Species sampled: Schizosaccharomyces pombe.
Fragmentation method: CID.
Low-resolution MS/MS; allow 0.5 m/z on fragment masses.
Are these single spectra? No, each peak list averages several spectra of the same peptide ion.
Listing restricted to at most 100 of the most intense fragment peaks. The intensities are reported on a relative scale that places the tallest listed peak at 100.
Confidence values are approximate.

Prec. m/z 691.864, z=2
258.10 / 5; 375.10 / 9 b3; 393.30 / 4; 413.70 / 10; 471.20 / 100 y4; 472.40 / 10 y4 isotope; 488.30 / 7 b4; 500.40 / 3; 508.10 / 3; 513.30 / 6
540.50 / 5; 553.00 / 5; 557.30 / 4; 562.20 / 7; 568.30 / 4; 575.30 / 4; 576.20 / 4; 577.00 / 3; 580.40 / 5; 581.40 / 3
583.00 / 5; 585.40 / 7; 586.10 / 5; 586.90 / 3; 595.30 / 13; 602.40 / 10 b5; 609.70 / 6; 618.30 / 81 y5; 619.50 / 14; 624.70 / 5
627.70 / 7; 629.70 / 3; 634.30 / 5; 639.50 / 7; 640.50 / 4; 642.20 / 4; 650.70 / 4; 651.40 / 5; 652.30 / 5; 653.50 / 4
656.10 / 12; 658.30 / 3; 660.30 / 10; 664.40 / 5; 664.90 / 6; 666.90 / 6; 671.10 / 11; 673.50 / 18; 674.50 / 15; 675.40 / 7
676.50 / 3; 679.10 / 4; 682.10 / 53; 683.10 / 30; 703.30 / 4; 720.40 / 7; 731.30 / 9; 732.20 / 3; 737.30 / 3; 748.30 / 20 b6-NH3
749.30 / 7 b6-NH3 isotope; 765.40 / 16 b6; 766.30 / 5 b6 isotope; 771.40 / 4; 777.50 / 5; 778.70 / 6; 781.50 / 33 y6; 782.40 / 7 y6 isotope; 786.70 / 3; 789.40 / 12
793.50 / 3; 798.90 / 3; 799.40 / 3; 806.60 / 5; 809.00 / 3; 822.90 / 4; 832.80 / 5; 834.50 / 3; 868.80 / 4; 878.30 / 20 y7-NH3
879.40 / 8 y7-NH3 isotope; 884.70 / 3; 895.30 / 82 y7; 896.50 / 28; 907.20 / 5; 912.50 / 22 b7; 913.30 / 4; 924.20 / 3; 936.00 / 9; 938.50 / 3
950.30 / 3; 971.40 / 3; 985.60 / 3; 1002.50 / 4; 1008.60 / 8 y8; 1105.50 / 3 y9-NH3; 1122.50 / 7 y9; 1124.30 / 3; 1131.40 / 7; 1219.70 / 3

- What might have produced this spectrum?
  FLNLNYFPAQR
How sure: secure, 99%

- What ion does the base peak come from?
  m/z 471.20: y4, the last 4 residues (PAQR), charge 1+.

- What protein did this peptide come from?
  Mst2 complex subunit nto1 (nto1, O74759), residues 520 to 530.

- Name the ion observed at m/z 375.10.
  That peak, m/z 375.10, is b3: the first 3 residues (FLN), charge 1+.